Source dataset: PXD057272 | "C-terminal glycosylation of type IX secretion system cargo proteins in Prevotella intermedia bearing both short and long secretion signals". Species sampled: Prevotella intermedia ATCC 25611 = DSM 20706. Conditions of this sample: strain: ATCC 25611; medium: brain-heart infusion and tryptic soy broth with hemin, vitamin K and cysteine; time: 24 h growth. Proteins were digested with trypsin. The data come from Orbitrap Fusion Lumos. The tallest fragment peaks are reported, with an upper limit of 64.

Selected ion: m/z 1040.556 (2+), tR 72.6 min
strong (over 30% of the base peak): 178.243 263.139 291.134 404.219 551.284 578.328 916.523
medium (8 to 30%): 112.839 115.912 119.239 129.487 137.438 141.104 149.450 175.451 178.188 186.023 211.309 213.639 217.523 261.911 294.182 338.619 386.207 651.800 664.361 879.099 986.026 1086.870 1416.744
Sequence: (ac)-TFLFIGTGLGDPQINGIFK (prob. 40%)
Peak identities: a2 = 263.139, b2 = 291.134, y2 = 294.182, b3-H2O = 386.207, b3 = 404.219, b4 = 551.284, y5 = 578.328, b5 = 664.361, y8 = 916.523, y14 = 1416.744